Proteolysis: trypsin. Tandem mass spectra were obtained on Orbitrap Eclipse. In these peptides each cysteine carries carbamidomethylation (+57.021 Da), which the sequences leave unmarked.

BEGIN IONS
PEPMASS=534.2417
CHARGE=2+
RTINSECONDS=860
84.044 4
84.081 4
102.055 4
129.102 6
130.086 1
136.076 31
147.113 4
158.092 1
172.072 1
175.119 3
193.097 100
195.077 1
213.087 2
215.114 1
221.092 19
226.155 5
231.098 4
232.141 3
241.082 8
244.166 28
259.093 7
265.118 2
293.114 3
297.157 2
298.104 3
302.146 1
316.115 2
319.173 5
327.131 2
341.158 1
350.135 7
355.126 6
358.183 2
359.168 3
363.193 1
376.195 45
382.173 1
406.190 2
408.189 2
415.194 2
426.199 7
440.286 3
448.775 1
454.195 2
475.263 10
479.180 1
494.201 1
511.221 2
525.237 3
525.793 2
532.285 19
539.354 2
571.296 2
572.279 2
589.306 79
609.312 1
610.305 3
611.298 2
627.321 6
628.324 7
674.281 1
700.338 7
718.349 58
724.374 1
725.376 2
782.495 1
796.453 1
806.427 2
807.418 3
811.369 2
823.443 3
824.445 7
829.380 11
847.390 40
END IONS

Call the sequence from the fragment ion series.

Precursor (2+) at m/z 534.2417: neutral mass 1066.469 Da.

y ladder (C-terminus first), start = water + proton (19.018):
y1 175.119: +156.101 = R
y2 232.141: +57.022 = G
y3 319.173: +87.032 = S
y4 376.195: +57.022 = G
y5 475.263: +99.068 = V
y6 532.285: +57.022 = G
y7 589.306: +57.021 = G
y8 718.349: +129.043 = E
y9 847.390: +129.041 = E
Final y -> MH+: 220.09 = possibly G + Y (order not shown)

b ladder (N-terminus first), start = proton (1.007):
b2 221.092: +220.085 = possibly G + Y (order not shown)
b3 350.135: +129.043 = E
b4 479.180: +129.045 = E

Reading, N- to C-terminus: [220.085]EEGGVGSGR (unresolved stretches are given as masses).

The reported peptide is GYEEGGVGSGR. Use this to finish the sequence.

Gap 220.085 -> GY (220.085)
Peptide mass: 1066.468 Da (calculated).

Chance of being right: 99%
Peak assignments:
| m/z | ion |
|---|---|
| 175.12 | y1 |
| 232.14 | y2 |
| 319.17 | y3 |
| 376.20 | y4 |
| 475.26 | y5 |
| 532.29 | y6 |
| 589.31 | y7 |
| 718.35 | y8 |
| 847.39 | y9 |
| 221.09 | b2 |
| 350.14 | b3 |
| 479.18 | b4 |
| 158.09 | y1-NH3 |
| 215.11 | y2-NH3 |
| 302.15 | y3-NH3 |
| 358.18 | y4-H2O |
| 359.17 | y4-NH3 |
| 571.30 | y7-H2O |
| 572.28 | y7-NH3 |
| 700.34 | y8-H2O |
| 829.38 | y9-H2O |
| 415.19 | y9-H2O^2 |
| 674.28 | b7-H2O |
| 193.10 | a2 |
| 525.24 | p-H2O^2 |
| 231.10 | int. EE-CO |
| 241.08 | int. EE-H2O |
| 259.09 | int. EE |
| 265.12 | int. YE-CO |
| 293.11 | int. YE |
| 298.10 | int. EEG-H2O |
| 316.12 | int. EEG |
| 84.04 | immonium E-H2O |
| 102.06 | immonium E |
| 136.08 | immonium Y |
Probable second peptide in the scan: GNNNKVPVPK [z=2] - y1 147.11, b2 172.07, y2 244.17, y4 440.29, y5 539.35, b6 627.32, b7 724.37, b8 823.44